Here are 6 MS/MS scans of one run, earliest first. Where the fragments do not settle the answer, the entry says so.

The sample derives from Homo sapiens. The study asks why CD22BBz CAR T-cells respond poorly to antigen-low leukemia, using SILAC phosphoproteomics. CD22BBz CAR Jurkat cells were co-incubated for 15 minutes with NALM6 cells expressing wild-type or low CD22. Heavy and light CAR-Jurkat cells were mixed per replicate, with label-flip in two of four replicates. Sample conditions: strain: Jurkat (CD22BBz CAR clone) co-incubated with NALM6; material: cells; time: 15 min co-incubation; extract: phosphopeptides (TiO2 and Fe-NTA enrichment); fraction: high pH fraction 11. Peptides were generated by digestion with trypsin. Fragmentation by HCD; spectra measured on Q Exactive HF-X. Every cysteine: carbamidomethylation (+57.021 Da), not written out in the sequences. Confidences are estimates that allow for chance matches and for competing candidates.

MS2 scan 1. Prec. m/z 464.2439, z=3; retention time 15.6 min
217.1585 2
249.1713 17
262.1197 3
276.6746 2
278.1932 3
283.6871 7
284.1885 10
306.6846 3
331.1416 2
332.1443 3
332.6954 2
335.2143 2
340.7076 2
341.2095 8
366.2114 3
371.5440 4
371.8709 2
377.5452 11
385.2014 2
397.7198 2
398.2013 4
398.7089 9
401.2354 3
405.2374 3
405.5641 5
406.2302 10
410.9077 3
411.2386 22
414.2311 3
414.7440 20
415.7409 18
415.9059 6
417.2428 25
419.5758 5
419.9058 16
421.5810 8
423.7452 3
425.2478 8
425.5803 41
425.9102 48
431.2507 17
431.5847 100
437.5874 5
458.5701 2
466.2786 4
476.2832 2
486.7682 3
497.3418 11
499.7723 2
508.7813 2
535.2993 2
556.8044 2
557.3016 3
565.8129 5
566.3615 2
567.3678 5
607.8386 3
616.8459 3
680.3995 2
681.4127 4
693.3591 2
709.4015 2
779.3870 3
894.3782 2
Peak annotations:
249.1713  y4(2+)
276.6746  b5-H3PO4(2+)
278.1932  y2
306.6846  y5(2+)
398.7089  b7-H3PO4(2+)
431.5847  parent-H3PO4(3+)
458.5701  parent-NH3(3+)
486.7682  y8-H3PO4(2+)
497.3418  y4
556.8044  b10-H3PO4(2+)
557.3016  b10-H3PO4(2+) iso1
565.8129  y10-H3PO4(2+)
894.3782  b7
Suggested sequence: R(+6.02)ASS(+79.97)R(+6.02)EDGR(+6.02)PR(+6.02)
Match confidence: about even
Other contenders: R(+6.02)AS(+79.97)SR(+6.02)EDGR(+6.02)PR(+6.02) (less likely)

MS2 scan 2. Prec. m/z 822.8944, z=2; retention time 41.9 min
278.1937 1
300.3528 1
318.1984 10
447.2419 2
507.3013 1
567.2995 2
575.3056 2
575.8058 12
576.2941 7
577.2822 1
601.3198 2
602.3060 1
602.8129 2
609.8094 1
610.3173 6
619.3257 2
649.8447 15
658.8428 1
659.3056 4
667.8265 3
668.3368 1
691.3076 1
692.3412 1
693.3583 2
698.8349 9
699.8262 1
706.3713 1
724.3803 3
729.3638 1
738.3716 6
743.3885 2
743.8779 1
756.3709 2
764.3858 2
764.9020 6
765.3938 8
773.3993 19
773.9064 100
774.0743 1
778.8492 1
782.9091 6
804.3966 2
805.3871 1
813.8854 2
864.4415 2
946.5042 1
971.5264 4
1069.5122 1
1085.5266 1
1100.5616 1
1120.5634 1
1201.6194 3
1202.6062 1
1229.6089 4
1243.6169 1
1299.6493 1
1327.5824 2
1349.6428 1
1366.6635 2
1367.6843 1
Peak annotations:
318.1984  y2
447.2419  y3
575.8058  y9(2+)
610.3173  y10-H3PO4(2+)
659.3056  y10(2+)
667.8265  y11-H3PO4(2+)
691.3076  y5
724.3803  y12-H3PO4(2+)
773.9064  parent-H3PO4(2+)
804.3966  y6
813.8854  parent-H2O(2+)
971.5264  b9-H3PO4
1069.5122  b9
1100.5616  b10-H3PO4
1229.6089  b11-H3PO4
1327.5824  b11
1366.6635  b12-H3PO4
Suggested sequence: VLDS(+79.97)PSR(+6.02)LDEEHR(+6.02)
Match confidence: almost certain
Calculated mass: 1643.7707 Da
Matched intensity: 56%
Stretches of unproven order: V1-D3, P5-R7, H12-R13

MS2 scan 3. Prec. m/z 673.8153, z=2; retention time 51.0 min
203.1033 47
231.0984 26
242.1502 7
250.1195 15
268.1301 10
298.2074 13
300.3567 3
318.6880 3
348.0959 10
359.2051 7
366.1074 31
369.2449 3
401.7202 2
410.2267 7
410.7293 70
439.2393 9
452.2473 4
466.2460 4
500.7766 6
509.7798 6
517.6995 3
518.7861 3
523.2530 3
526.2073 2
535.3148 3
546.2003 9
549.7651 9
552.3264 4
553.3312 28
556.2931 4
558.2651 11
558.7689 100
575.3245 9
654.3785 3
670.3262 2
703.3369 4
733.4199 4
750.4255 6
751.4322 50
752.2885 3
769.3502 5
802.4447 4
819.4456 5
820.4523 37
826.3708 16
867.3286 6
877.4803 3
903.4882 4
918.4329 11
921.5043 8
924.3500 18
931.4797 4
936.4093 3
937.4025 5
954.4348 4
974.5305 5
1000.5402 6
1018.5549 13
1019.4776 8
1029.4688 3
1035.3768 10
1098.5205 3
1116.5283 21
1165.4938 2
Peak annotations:
203.1033  a2
231.0984  b2
298.2074  y2
318.6880  y6-H2O(2+)
348.0959  internal PTS(+79.97)-H2O
366.1074  internal PTS(+79.97)
369.2449  y3
410.7293  y8-H3PO4(2+)
509.7798  y10-H3PO4(2+)
535.3148  y5-H2O
549.7651  y10-H2O(2+)
553.3312  y5
558.7689  y10(2+)
654.3785  y6
733.4199  y7-H2O
751.4322  y7
820.4523  y8-H3PO4
918.4329  y8
921.5043  y9-H3PO4
1018.5549  y10-H3PO4
1019.4776  y9
1098.5205  b11-H3PO4
1116.5283  y10
Suggested sequence: TEPTS(+79.97)PTPSAFK(+4.03)
Match confidence: almost certain
Calculated mass: 1345.6105 Da
Matched intensity: 68%
Stretches of unproven order: T1-E2, P8-S9, F11-K12

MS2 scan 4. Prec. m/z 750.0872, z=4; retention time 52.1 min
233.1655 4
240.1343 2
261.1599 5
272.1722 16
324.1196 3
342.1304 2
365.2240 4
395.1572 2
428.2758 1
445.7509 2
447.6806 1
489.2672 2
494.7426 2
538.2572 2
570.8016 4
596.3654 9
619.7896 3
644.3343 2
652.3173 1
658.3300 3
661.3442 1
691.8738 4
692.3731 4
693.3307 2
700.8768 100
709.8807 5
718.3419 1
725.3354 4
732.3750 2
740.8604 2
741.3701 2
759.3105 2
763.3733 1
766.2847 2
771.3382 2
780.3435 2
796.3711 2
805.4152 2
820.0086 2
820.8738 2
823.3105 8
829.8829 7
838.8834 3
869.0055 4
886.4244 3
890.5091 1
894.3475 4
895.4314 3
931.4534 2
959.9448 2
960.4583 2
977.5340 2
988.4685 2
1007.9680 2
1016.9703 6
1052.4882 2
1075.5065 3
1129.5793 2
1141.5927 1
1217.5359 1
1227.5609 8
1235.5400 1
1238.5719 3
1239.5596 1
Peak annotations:
365.2240  y3
447.6806  y8(2+)
725.3354  y7-H3PO4
759.3105  y7-CH4SO
766.2847  y6
780.3435  b17-H2O(2+)
796.3711  y8-H3PO4
823.3105  y7
829.8829  b18-H2O(2+)
838.8834  b18(2+)
886.4244  b19-H2O(2+)
894.3475  y8
895.4314  b19(2+)
959.9448  b20(2+)
1007.9680  b22-H2O(2+)
1016.9703  b22(2+)
1052.4882  b23(2+)
1217.5359  b13-H2O
1235.5400  b13
Suggested sequence: ESSAAQAGSHATHPGTSVLEGGAAGSM(+15.99)S(+79.97)PSR(+6.02)
Match confidence: more likely than not
Other contenders: ESSAAQAGSHATHPGTSVLEGGAAGS(+79.97)M(+15.99)SPSR(+6.02) (less likely)

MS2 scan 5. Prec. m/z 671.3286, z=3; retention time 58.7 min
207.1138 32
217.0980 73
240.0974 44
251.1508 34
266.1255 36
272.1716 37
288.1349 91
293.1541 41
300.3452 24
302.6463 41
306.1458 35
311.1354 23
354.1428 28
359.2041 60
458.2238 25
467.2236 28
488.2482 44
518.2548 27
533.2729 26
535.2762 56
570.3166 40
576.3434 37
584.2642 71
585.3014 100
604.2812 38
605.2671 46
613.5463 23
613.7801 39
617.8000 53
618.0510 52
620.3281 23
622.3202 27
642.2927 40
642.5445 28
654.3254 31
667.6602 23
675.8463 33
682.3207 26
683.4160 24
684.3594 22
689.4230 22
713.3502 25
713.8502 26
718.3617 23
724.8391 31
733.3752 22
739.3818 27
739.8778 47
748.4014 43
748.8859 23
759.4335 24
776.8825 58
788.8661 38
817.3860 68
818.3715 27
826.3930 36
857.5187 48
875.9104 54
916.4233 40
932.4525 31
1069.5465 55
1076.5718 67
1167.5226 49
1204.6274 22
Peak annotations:
207.1138  a2
217.0980  b2-H2O
288.1349  b3-H2O
306.1458  b3
535.2762  y9-H3PO4(2+)
584.2642  y9(2+)
620.3281  y11-H3PO4(2+)
684.3594  y12-H3PO4(2+)
724.8391  y12-NH3(2+)
788.8661  y13-NH3(2+)
916.4233  b16(2+)
1069.5465  y9-H3PO4
1167.5226  y9
Suggested sequence: FSALQQAVPTES(+79.97)TDNR(+6.02)R(+6.02)
Match confidence: about even
Other contenders: FSALQQAVPTEST(+79.97)DNR(+6.02)R(+6.02) (less likely); FSALQQAVPT(+79.97)ESTDNR(+6.02)R(+6.02) (less likely)

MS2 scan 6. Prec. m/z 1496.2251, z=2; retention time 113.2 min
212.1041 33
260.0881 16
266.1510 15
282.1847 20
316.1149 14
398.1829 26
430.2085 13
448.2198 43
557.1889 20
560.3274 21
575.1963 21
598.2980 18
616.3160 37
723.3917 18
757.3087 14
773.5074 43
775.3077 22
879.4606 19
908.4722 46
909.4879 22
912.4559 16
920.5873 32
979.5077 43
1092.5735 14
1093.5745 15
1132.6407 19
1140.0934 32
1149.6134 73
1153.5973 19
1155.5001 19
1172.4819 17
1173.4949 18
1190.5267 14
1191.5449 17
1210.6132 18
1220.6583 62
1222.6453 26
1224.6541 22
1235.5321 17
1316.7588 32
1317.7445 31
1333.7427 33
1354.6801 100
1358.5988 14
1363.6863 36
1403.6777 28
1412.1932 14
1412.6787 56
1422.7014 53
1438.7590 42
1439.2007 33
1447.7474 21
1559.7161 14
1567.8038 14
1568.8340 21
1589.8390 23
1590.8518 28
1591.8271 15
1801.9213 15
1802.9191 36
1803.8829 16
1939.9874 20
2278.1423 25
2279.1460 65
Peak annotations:
266.1510  b3
616.3160  b7-H3PO4
773.5074  y7
920.5873  y8
1132.6407  y10
1190.5267  b13
1316.7588  y12
1403.6777  y28-NH3(2+)
1412.1932  y28(2+)
1589.8390  y15
1590.8518  y15 iso1
1801.9213  y17
2278.1423  y23
2279.1460  y23 iso1
Suggested sequence: APPPPSS(+79.97)PPPGGAPDGSEPSPDFPALLVEK(+4.03)
Match confidence: more likely than not
Other contenders: APPPPS(+79.97)SPPPGGAPDGSEPSPDFPALLVEK(+4.03) (less likely)